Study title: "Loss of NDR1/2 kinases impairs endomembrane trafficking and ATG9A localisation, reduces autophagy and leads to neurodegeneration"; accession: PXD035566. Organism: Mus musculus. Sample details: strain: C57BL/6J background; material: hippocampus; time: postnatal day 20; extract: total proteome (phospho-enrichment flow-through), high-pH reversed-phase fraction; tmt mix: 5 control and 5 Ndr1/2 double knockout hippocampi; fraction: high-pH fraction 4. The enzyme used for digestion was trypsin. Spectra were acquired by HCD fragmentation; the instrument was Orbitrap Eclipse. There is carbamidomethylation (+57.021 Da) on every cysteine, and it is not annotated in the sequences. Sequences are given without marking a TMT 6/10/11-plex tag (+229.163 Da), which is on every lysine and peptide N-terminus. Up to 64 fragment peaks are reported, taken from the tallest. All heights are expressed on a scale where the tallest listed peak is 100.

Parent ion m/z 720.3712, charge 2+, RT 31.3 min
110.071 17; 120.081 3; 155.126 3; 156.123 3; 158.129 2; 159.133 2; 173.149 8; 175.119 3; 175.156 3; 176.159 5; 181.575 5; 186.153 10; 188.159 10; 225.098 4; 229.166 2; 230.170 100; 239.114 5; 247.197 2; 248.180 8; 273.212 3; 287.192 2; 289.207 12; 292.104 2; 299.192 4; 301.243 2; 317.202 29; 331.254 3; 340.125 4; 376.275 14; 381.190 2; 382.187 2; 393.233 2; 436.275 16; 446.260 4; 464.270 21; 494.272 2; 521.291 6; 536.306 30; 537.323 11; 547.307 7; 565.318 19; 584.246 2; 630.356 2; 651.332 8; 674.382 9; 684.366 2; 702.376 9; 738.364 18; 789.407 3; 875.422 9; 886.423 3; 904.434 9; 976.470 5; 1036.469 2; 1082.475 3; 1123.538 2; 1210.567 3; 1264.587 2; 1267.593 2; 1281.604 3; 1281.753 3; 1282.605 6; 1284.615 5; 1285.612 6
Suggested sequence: SFTHSDCK - firm
Chemical formula: C56[13C]8H100N14[15N]2O19S
Theoretical neutral mass: 1438.7280 Da
Intensity explained: 74%
Backbone bonds with an ion: 7 of 7
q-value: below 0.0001
Protein: Glutamate receptor ionotropic, NMDA 2B (Grin2b, Q01097)
Organism: Mus musculus
Residues whose order the peaks leave open: none
Peak identities:
m/z 376.275: y1
m/z 536.306: y2
m/z 651.332: y3
m/z 738.364: y4
m/z 875.422: y5
m/z 976.470: y6
m/z 1123.538: y7
m/z 317.202: b1
m/z 464.270: b2
m/z 565.318: b3
m/z 702.376: b4
m/z 789.407: b5
m/z 904.434: b6
m/z 446.260: b2-H2O
m/z 547.307: b3-H2O
m/z 684.366: b4-H2O
m/z 886.423: b6-H2O
m/z 289.207: a1
m/z 436.275: a2
m/z 537.323: a3
m/z 674.382: a4
m/z 225.098: internal HS
m/z 239.114: internal TH
m/z 340.125: internal HSD
m/z 110.071: imm. H
m/z 120.081: imm. F
m/z 230.170: cleaved tag